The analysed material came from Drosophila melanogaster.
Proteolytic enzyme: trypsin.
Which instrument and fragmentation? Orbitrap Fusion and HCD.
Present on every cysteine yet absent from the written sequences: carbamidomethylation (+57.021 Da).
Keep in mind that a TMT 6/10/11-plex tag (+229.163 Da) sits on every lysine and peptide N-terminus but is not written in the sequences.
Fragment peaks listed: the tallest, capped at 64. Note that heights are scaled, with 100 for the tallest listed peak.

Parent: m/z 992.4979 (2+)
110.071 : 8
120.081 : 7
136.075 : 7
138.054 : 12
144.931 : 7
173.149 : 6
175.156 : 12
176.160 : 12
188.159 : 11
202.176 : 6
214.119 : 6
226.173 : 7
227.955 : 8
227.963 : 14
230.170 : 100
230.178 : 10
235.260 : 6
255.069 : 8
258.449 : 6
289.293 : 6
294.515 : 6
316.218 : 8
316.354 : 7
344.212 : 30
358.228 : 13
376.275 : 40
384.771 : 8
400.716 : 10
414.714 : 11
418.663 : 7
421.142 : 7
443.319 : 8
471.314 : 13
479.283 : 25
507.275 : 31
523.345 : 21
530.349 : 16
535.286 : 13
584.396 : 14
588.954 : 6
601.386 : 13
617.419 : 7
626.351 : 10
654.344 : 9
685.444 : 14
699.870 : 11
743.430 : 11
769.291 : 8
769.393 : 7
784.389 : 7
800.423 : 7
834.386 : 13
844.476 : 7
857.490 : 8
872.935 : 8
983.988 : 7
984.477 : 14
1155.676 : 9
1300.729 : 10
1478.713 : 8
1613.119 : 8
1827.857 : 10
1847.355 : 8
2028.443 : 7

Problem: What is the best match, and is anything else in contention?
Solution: NYFNNEETGYFK
Reliability: almost certain, 99%

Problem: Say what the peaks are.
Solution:
120.08 → F immonium
136.08 → Y immonium
230.17 → intact tag
316.22 → a1+
344.21 → b1+
376.28 → y1+
479.28 → a2+
507.28 → b2+
523.35 → y2+
626.35 → a3+
654.34 → b3+
743.43 → y4+
844.48 → y5+
983.99 → parent-NH3++

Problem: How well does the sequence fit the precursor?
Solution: Theory gives m/z 992.4963; the error is then +1.6 ppm.

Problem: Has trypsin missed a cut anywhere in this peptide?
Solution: Zero missed sites.

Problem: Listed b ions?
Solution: b1, b2 and b3.

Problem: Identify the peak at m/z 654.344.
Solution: The m/z 654.344 peak is b3+, meaning the first 3 residues (NYF), charge 1+.